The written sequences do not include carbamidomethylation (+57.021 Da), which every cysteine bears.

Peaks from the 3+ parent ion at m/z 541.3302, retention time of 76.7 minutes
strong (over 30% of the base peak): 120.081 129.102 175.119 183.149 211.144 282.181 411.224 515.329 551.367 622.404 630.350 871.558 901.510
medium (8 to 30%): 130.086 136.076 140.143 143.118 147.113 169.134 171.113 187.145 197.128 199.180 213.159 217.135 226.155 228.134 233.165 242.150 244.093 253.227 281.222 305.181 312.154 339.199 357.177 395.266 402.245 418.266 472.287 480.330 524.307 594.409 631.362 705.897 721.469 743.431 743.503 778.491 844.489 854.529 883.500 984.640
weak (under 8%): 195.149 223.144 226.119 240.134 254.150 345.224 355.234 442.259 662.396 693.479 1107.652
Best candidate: RLPLAAVGTIDLGAVR (99%)
Mods: none; Molecular formula: C72H128N22O20; Precursor mass error: +0.8 ppm; Explained intensity: 42%; Cleavages seen: 10 of 15; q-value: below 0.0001; Protein: DUF3108 domain-containing protein (MXAN_2637, Q1D917); Precursor neutral mass: 1620.969 Da; Order not fixed by the main ion series: R1-L4, T9-I10, A14-V15
Peak annotations:
y1 175.119
internal AVG 228.134
internal AAV 242.150
internal PLA 282.181
y3 345.224
internal LAAV 355.234
internal DLGA 357.177
internal LPLA 395.266
y4 402.245
b4 480.330
y5 515.329
b5 551.367
a6 594.409
b6 622.404
y6 630.350
a7 693.479
b7 721.469
b8 778.491
y8 844.489
y9-18 883.500
y9 901.510
b11 1107.652

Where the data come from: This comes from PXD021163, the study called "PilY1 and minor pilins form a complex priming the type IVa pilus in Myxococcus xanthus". Sample: Myxococcus xanthus DK 1622. Sample details: strain: DK1622 derivative. Cleaved with trypsin. Analysis was carried out on Q Exactive.